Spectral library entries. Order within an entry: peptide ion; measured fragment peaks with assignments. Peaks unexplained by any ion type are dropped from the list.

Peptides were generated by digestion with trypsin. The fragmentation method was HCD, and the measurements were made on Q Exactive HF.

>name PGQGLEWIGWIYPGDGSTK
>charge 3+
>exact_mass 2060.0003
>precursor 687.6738
        mz  Abundance assignment
================================
  661.3176       1000         y7
  159.0921        659   y3-H2O++
  824.3830        467         y8
  582.2894        242         b6
  938.4702        202         b9
  331.1621        187       y7++
  147.1131        176         y1
  937.4709        156         y9
  643.3073        155     y7-H2O
  564.2651        151         y6
 1124.5560        130        b10
  392.2138        130         y4
  327.1287        122 internal PGDG
  283.1400        109         b3
  920.4648        104     b9-H2O
  768.3712         94         b7
  357.1937         91 internal WIG
  270.1109         90 internal PGD
$$$$
Confidence in the match: confident

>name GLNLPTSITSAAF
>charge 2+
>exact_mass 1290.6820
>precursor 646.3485
        mz  Abundance assignment
================================
  120.0813       1000     imm. F
  166.0866        892         y1
  285.1563        809         b3
  171.1131        388         b2
  143.1182        381         a2
  237.1238        341         y2
  381.2136        153     b4-NH3
  200.1396        145 internal LN-CO
  370.2465        138         a4
  268.1297        138     b3-NH3
  242.1141        133 internal TSA-H2O
  398.2417        120         b4
  228.1346        120 internal LN
  173.1291        105 internal SI-CO
  260.1248         94 internal TSA
  159.0773         93 internal SA
  331.1624         92 internal TSAA
  171.0768         90 internal TS-H2O
  399.2247         82 internal LPTS
  199.1081         78 internal PT
  500.2735         74 internal PTSIT
  215.1391         71 internal IT
  201.1245         70 internal SI
  143.0816         64 internal AA
  230.1144         60 internal SAA
  115.0872         59 internal AA-CO
  189.0873         58 internal TS
  341.2205         58 internal LNL
  286.1394         57 internal PTS
  181.0980         42 internal PT-H2O
  683.3740         42         b7
$$$$
Confidence in the match: confident

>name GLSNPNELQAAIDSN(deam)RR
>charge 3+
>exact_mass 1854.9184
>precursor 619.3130
        mz  Abundance assignment
================================
  742.8782       1000      y13++
  173.1290        908 internal LS-CO
  143.1184        855         a2
  175.1196        483         y1
  331.2209        451         y2
  171.1133        376         b2
  843.4158        323      y15++
  515.2706        270     y4-H2O
  201.1240        256 internal LS
  694.3536        249      y12++
  341.1467        234 internal PNE
  572.8090        225      y10++
  516.2646        205       y9++
  533.2808        198         y4
  212.1036        196 internal NP
  202.0831        187 internal SN
  637.3307        172      y11++
  734.3685        164  y13-NH3++
  240.1349        146     b3-H2O
  733.8735        143  y13-H2O++
  267.1434        140       y4++
  258.1444        112         b3
  428.2371        107     y3-H2O
  166.1145        102       y2++
  799.8989        100      y14++
  452.2388         99       y8++
  454.2327         90 internal PNEL
  313.2122         87     y2-H2O
  582.2918         83 internal PNELQ
  507.7546         76   y9-NH3++
  244.0934         72 internal NE
$$$$
Confidence in the match: confident